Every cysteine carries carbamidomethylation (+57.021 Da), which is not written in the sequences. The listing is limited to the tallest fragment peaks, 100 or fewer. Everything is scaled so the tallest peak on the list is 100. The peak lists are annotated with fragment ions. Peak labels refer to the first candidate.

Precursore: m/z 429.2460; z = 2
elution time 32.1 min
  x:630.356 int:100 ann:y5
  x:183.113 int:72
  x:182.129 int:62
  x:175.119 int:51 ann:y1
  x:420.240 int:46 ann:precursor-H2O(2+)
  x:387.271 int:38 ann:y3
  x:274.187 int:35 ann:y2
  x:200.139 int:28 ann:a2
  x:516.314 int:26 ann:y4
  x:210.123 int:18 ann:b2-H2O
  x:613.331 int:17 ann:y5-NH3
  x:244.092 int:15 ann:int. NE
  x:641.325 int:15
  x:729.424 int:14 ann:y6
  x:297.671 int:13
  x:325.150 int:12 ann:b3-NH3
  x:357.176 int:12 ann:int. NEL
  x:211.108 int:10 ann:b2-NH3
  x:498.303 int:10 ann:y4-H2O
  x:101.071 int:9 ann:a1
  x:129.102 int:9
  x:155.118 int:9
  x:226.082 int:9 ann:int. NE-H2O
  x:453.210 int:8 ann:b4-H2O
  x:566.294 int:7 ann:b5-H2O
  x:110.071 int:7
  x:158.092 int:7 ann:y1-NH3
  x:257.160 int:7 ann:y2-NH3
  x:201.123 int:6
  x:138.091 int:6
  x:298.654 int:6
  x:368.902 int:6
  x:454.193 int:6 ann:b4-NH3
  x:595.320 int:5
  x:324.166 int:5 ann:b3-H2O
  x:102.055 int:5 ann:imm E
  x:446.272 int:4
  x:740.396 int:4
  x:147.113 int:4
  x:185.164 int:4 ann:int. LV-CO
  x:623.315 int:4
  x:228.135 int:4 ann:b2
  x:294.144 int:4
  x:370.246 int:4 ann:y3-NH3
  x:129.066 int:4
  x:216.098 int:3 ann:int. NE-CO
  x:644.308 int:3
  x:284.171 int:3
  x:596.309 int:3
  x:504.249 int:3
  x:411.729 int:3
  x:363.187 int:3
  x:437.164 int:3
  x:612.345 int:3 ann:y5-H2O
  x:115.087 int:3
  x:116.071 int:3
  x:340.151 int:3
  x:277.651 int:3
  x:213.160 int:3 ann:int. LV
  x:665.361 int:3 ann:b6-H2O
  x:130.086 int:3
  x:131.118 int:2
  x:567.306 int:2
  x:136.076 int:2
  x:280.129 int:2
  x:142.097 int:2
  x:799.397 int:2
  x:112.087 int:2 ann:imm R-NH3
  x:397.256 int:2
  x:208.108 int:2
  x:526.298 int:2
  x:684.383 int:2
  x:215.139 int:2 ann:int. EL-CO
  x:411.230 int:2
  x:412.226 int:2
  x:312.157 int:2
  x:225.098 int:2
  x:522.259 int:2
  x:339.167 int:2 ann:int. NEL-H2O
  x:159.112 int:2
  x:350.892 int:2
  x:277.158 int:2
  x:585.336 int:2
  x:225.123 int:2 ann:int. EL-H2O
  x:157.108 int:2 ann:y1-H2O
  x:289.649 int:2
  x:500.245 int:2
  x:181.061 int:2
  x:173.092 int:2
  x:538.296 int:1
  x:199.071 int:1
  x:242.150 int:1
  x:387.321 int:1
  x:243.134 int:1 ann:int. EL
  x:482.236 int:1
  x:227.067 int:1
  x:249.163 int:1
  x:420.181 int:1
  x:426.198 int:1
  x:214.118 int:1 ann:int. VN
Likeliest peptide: QVNELVR - very strong, 99%
Modified residues: none; Chemical formula: C36H64N12O12; Calculated mass: 856.4767 Da; Error: +0.9 ppm; Bonds covered: 6 of 6; Measured neutral mass: 856.477 Da; Order not shown by the fragments: none

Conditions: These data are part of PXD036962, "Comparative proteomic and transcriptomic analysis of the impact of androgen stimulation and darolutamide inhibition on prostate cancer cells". The analysed material came from Homo sapiens. Conditions of this sample: strain: VCaP; material: prostate cancer cell line. Enzyme: trypsin. MS2 spectra: HCD, acquired on Q Exactive Plus.